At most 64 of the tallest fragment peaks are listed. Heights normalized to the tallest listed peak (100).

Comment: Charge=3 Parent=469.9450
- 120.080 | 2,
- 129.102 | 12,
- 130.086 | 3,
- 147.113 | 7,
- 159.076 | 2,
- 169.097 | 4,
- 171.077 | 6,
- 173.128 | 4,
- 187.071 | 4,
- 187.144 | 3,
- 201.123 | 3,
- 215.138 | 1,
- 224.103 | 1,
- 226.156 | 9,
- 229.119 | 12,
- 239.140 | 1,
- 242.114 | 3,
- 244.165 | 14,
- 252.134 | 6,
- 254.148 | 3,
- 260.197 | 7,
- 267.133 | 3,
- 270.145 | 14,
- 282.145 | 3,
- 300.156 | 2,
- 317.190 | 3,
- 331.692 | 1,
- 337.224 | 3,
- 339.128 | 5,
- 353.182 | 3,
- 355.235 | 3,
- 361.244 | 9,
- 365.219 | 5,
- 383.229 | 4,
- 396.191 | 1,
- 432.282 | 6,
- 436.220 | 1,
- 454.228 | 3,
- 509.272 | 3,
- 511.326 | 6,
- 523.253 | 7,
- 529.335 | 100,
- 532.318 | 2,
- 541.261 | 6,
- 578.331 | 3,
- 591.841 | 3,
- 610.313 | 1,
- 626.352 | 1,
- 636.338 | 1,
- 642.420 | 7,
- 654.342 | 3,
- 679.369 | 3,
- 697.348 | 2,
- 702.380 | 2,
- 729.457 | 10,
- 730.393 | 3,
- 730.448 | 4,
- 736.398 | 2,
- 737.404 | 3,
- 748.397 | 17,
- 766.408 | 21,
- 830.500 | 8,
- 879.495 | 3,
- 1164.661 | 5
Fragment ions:
mz,ion
147.113,y1
260.197,y2
361.244,y3
432.282,y4
529.335,y5
642.420,y6
729.457,y7
830.500,y8
591.841,y12 2+
226.156,b2
254.148,b5 2+
578.331,b6
766.408,b8
879.495,b9
129.102,y1-H2O
130.086,y1-NH3
511.326,y5-H2O
1164.661,y12-H2O
748.397,b8-H2O
159.076,internal SA
169.097,internal PA
173.128,internal SI-CO
187.144,internal TL-CO
201.123,internal SI
215.138,internal TL
252.134,internal PAT-H2O
270.145,internal PAT
282.145,internal PPS
353.182,internal PPSA
383.229,internal IPAT
454.228,internal PPSAT
541.261,internal PPSATS
Candidates, best first:
#1 PKPPSATSIPATLK - 99%
Modifications: none
Molecular formula: C64H110N16O19
Monoisotopic mass: 1406.8133 Da
Mass error: -0.1 ppm
Explained intensity: 74%
Precursor neutral mass: 1406.813 Da
Order not shown by the fragments: P1-K2, P3-S5

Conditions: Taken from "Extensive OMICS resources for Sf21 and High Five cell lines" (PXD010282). Species in the dataset: Spodoptera frugiperda and Trichoplusia ni. Sample details: strain: High Five; material: cells; extract: tryptic peptides, high pH reversed-phase prefractionated; method: MaxQuant Andromeda peak list, HCD FTMS. Peptides were generated by digestion with trypsin. Fragment m/z values are singly charged equivalents where a charge could be assigned, and as recorded otherwise.